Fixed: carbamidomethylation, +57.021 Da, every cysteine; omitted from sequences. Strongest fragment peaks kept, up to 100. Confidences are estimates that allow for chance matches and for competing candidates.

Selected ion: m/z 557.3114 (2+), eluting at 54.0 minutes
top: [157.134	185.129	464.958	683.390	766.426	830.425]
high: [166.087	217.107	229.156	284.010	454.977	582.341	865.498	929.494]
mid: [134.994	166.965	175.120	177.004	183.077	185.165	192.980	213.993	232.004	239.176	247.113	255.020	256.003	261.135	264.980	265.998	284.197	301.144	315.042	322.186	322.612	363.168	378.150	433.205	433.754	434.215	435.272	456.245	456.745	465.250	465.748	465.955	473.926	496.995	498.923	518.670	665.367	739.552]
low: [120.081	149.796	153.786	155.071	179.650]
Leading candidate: ALVM(+15.99)TFLFR
Chance of being right: 99%
Close rivals: none found
Calculated mass: 1112.6052 Da
Share of listed intensity explained: 53%
Cleavages seen: 7 of 8
Protein match: Peroxisomal membrane protein 4 (PXMP4, Q9Y6I8)
Location: 48-56
Protein's organism: Homo sapiens
Fragment ions: 175.12 [y1], 322.19 [y2], 435.27 [y3], 582.34 [y4], 683.39 [y5], 830.43 [y6], 929.49 [y7], 465.25 [y7^2], 185.13 [b2], 284.20 [b3], 766.43 [y6-CH4SO], 865.50 [y7-CH4SO], 456.25 [y7-H2O^2], 157.13 [a2], 247.11 [int(VM(+15.99))], 120.08 [imm. F], 465.75 [y7^2 iso1]

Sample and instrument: Sample organism: Homo sapiens. Precursors were fragmented using HCD.